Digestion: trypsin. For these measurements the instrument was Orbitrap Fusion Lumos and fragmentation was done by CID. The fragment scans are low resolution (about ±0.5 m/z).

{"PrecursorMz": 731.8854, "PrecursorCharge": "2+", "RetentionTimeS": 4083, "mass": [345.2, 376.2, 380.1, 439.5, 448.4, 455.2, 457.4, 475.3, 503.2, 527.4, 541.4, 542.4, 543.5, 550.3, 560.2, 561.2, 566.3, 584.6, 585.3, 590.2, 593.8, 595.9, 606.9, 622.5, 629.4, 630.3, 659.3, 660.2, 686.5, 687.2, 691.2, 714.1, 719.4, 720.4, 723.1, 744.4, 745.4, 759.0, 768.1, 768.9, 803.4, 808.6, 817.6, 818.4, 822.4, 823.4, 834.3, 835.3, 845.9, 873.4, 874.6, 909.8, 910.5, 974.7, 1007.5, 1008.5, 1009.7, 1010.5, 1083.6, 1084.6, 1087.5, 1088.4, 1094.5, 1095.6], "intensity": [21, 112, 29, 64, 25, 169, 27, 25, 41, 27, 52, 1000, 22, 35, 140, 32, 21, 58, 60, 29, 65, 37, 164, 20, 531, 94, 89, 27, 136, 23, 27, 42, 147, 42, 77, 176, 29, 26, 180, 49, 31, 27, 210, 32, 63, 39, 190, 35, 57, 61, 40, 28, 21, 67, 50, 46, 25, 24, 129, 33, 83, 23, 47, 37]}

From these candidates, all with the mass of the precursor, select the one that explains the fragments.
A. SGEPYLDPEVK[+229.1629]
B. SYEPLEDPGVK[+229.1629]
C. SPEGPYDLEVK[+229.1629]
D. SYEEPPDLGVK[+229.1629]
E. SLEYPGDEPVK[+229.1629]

Option B: SYEPLEDPGVK[+229.1629]. Matches (b and y ions) = 4 for A, 13 for B, 3 for C, 8 for D and 5 for E.

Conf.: 0.99
Fragment assignments:
542.4 → y8(2+)
629.4 → y4
834.3 → b7
744.4 → y5
606.9 → y9(2+)
719.4 → b6
1083.6 → y8
376.2 → y1
630.3 → y4 isotope
1087.5 → b10
873.4 → y6
720.4 → b6 isotope
874.6 → y6 isotope
835.3 → b7 isotope
1084.6 → y8 isotope
380.1 → b3
590.2 → b5
745.4 → y5 isotope
475.3 → y2
1088.4 → b10 isotope